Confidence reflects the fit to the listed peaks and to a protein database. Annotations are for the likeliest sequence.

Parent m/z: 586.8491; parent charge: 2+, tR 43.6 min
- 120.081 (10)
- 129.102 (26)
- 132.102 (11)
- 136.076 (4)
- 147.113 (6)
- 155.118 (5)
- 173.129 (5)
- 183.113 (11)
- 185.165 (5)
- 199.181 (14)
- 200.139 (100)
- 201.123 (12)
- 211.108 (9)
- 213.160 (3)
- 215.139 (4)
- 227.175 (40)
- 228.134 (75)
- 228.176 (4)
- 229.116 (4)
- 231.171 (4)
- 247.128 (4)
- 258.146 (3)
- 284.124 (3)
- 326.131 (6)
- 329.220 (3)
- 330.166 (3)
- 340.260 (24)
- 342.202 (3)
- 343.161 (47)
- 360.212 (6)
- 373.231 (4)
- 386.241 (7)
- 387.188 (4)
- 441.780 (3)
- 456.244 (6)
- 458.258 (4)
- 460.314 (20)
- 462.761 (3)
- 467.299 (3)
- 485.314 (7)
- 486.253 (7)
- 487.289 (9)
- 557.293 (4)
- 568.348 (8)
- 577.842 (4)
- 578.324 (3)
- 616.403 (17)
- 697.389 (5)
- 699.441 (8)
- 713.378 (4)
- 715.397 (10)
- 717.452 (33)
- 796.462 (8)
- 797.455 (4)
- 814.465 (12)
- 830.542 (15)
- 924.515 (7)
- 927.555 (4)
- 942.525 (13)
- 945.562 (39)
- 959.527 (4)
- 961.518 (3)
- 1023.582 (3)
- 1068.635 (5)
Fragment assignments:
132.102,y1 +L
231.171,y2 +V
460.314,y4 +KT
616.403,y6 +GV
717.452,y7 +T
830.542,y8 +I
945.562,y9 +D
228.134,b2 +NL
343.161,b3 +D
456.244,b4 +I
557.293,b5 +T
713.378,b7 +GV
942.525,b9 +KT
213.160,y2-H2O
699.441,y7-H2O
927.555,y9-H2O
211.108,b2-NH3
326.131,b3-NH3
924.515,b9-H2O
462.761,b9-H2O(2+)
1023.582,b10-H2O
200.139,a2
577.842,p-H2O(2+)
173.129,internal TV-CO
183.113,internal TV-H2O
201.123,internal TV
215.139,internal IT
229.116,internal LD
258.146,internal TGV
329.220,internal VKT
330.166,internal DIT
342.202,internal LDI
386.241,internal TGVK
387.188,internal DITG
Candidates:
- NLDITGVKTVL - 0.99
Modified residues: none; Molecular formula: C52H93N13O17; Precursor error: +2.1 ppm; Intensity explained: 66%; Cleavages seen: 7 of 10; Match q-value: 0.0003; Measured neutral mass: 1171.684 Da; Specificity: one end was not made by the enzyme

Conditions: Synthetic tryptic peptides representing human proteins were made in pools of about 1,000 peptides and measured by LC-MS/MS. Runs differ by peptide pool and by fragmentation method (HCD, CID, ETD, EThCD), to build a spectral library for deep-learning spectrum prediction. The sample: run type: standard; material: synthetic tryptic peptide pool. The mass spectrometer used was Orbitrap Fusion ETD, with HCD as the fragmentation method. Source: synthetic peptides.